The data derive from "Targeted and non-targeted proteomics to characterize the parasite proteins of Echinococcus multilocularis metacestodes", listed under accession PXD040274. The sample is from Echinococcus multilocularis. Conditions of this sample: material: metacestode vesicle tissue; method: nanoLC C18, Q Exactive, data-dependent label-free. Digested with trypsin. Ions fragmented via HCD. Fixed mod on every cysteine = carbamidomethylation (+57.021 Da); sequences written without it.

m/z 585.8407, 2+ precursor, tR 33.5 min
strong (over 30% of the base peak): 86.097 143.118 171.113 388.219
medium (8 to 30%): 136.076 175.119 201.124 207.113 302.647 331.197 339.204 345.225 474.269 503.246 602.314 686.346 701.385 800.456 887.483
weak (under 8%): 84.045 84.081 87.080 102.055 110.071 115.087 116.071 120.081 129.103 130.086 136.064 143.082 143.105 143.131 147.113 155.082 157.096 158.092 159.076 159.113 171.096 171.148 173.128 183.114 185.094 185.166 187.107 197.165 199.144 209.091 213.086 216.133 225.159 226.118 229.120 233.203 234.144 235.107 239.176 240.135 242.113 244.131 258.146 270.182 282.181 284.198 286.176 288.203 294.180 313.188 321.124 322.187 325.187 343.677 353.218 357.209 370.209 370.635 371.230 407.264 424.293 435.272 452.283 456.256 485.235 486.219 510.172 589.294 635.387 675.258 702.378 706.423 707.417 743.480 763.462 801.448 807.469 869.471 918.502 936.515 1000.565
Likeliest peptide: GLLSVVVDGPSK (confidence 99%)
PTMs: none
Calculated mass: 1169.6656 Da
Share of listed intensity explained: 64%
Protein match: Filamin (EmuJ_000859700, A0A068YFL8)
Protein positions: 2094-2105
Organism: Echinococcus multilocularis
Peaks accounted for: 147.113 (y1+), 234.144 (y2+), 331.197 (y3+), 388.219 (y4+), 503.246 (y5+), 602.314 (y6+), 701.385 (y7+), 800.456 (y8+), 887.483 (y9+), 1000.565 (y10+), 171.113 (b2+), 284.198 (b3+), 371.230 (b4+), 129.103 (y1-H2O+), 130.086 (y1-NH3+), 216.133 (y2-H2O+), 313.188 (y3-H2O+), 370.209 (y4-H2O+), 485.235 (y5-H2O+), 486.219 (y5-NH3+), 869.471 (y9-H2O+), 353.218 (b4-H2O+), 452.283 (b5-H2O+), 143.118 (a2+), 155.082 (internal-GP), 157.096 (internal-PS-CO), 159.113 (internal-SV-CO), 171.148 (internal-VV-CO), 173.128 (internal-LS-CO), 183.114 (internal-LS-H2O), 185.094 (internal-PS), 187.107 (internal-SV), 199.144 (internal-VV), 201.124 (internal-LS), 242.113 (internal-GPS), 286.176 (internal-SVV), 84.081 (immonium K-NH3), 86.097 (immonium L/I)